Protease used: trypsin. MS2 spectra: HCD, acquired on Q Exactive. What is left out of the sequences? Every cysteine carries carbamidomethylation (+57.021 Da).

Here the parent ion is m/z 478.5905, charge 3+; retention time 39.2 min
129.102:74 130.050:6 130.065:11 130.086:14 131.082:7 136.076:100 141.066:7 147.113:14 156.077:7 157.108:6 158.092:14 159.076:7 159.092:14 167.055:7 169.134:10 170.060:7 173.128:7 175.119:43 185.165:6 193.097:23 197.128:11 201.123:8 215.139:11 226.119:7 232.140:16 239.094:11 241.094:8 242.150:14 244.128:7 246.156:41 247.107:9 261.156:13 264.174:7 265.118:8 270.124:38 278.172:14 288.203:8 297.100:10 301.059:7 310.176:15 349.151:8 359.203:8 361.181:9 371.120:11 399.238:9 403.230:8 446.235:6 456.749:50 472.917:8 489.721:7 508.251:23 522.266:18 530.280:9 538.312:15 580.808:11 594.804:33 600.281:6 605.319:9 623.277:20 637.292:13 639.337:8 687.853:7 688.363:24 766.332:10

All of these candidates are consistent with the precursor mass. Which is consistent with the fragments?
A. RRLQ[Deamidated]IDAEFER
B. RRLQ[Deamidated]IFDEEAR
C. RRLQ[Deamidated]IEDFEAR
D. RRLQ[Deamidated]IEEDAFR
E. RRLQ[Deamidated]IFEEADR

The answer is C, RRLQ[Deamidated]IEDFEAR. Matching b and y ions: 6 for A, 8 for B, 11 for C, 8 for D and 6 for E.

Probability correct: 95%
Marked peaks: 456.749 b7++; 175.119 y1; 246.156 y2; 594.804 b9++; 522.266 y4; 538.312 b4-NH3; 278.172 b4++; 158.092 y1-NH3; 637.292 y5; 766.332 y6; 399.238 b6++; 530.280 b8++; 472.917 parent-NH3+++; 157.108 b2++